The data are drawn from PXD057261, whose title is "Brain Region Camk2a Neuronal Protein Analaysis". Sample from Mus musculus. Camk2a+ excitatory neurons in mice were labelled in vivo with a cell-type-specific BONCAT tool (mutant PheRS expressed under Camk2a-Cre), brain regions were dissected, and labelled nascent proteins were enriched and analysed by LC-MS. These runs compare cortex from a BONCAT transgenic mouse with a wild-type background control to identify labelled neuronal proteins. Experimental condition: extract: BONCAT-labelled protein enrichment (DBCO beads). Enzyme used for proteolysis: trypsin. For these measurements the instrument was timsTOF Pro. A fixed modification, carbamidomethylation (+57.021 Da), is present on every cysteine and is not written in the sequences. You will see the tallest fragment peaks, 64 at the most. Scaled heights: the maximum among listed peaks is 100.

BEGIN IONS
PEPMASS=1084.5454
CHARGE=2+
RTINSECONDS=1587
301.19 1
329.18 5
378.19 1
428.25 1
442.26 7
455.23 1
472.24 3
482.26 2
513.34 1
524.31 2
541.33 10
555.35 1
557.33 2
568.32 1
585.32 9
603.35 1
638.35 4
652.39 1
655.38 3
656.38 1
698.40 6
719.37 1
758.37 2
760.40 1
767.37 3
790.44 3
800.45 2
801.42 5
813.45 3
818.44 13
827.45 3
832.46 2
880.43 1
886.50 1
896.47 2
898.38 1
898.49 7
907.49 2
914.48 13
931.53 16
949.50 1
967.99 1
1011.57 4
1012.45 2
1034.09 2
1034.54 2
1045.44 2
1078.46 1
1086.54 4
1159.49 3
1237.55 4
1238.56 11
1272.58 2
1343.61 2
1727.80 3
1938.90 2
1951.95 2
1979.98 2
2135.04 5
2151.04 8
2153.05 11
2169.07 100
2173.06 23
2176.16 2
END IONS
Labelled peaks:
- y8, 1012.45
- y10, 1237.55
- b3, 329.18
- b4, 442.26
- b5, 541.33
- b6, 655.38
- b7, 818.44
- b8, 931.53
- y16-H2O++, 967.99
- b5-NH3, 524.31
- b6-NH3, 638.35
- b7-NH3, 801.42
- b9-NH3, 1011.57
- a3, 301.19
- a5, 513.34
- a7, 790.44
Candidate peptides:
- TNLIVNYLPQNMTQDEFK | 90%
Mods: none; Calculated monoisotopic mass: 2167.0620 Da; Order taken from the database: T1-L3, P9-Q10, N11-K18
Probably co-isolated: ITEQLIEAINNGDFEAYTK/2 at m/z 1085.04, with b4 472.24, y4 482.26, b5 585.32, y6 758.37, b7 827.45, b8 898.49